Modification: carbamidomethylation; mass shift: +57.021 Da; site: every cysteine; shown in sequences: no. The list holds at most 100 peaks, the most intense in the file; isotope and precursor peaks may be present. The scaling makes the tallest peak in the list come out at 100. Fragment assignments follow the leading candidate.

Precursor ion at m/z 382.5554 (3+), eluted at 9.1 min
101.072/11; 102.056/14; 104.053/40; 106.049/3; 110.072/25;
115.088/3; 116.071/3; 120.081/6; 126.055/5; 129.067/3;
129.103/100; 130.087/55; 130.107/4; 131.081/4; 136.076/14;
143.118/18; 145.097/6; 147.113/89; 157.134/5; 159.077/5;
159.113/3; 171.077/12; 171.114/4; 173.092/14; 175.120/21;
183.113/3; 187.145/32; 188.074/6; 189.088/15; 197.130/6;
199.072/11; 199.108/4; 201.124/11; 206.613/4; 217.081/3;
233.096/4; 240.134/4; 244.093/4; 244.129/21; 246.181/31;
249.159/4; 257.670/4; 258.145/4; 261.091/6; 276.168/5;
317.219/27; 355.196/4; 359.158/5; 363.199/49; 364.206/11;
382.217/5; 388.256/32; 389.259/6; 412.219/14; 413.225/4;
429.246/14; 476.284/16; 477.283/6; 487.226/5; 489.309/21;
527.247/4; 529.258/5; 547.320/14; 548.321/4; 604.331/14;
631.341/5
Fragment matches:
147.113,y1
246.181,y2
317.219,y3
159.113,y3++
388.256,y4
489.309,y5
604.331,y6
129.103,b2++
429.246,b4
130.087,y1-NH3
412.219,b4-NH3
206.613,b4-NH3++
143.118,int AV-CO
145.097,int TA-CO
171.114,int AV
173.092,int TA
189.088,int DT-CO
199.072,int DT-H2O
217.081,int DT
244.129,int TAA
359.158,int DTAA
389.259,y4 M+1
413.225,b4-NH3 M+1
Top hit: KKGDLDTAAVK
How sure: 0.99
Modifications: none
Theoretical neutral mass: 1144.6452 Da
Precursor mass error: -0.7 ppm
Bonds covered: 8 of 10
Protein's organism: Homo sapiens
Precursor neutral mass: 1144.644 Da
Order not fixed by the main ion series: G3-D4

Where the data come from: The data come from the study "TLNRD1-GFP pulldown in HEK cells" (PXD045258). The sample was prepared from Homo sapiens. Experimental condition: strain: HEK293T; material: cell lysate; genotype: transient expression of GFP; treatment: GFP bait (control); medium: DMEM with 10% fetal bovine serum; extract: GFP-Trap pulldown. For digestion, trypsin was used. The peptide ions were fragmented by HCD; the mass spectrometer was Orbitrap Fusion Lumos.